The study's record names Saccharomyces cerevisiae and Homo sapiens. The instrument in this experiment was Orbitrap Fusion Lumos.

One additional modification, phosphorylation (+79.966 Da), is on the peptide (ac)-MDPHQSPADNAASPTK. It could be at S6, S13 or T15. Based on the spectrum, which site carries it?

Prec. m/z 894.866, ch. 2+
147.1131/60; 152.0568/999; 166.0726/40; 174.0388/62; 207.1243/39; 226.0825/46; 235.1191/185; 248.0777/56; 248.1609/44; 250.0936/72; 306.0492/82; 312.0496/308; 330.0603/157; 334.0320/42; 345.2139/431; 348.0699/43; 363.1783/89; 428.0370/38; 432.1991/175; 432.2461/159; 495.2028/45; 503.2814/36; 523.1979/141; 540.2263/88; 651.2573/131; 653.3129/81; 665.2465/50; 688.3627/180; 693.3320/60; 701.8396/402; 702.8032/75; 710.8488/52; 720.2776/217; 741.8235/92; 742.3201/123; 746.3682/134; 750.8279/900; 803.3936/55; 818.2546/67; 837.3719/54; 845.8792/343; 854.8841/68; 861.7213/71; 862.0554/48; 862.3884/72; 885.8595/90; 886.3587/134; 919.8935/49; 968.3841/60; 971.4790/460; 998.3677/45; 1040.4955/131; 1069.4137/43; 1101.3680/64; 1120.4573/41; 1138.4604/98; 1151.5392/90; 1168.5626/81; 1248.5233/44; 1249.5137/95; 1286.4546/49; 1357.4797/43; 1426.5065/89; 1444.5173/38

A modification at S6 accounts for y4 at 432.2461, y7 at 688.3627 and y10 at 971.4790, whereas one at S13 does not. The assignment to S6 agrees with y3 at 345.2139, y7 at 688.3627 and y10 at 971.4790, while the assignment to T15 does not. It sits on S6: (ac)-MDPHQS(ph)PADNAASPTK.

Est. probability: 0.99
Annotated peaks: y1 (147.1131), y2 (248.1609), y3 (345.2139), y4 (432.2461), y5 (503.2814), y7 (688.3627), y8 (803.3936), y10 (971.4790), y14^2 (750.8279), b4 (523.1979), b5 (651.2573), b6 (818.2546), b9 (1101.3680), b11 (1286.4546), b12 (1357.4797), b13 (1444.5173), y11-H3PO4 (1040.4955), y11-H2O (1120.4573), y12-H3PO4 (1168.5626), y12-H2O (1248.5233), y12-NH3 (1249.5137), y13-H3PO4^2 (653.3129), y14-H3PO4^2 (701.8396), y14-H2O^2 (741.8235), y14-NH3^2 (742.3201), b6-H3PO4 (720.2776), b13-H2O (1426.5065), a4 (495.2028), precursor-H3PO4^2 (845.8792), precursor-H2O^2 (885.8595), precursor-NH3^2 (886.3587), PH-CO internal (207.1243), PH internal (235.1191), PHQ internal (363.1783)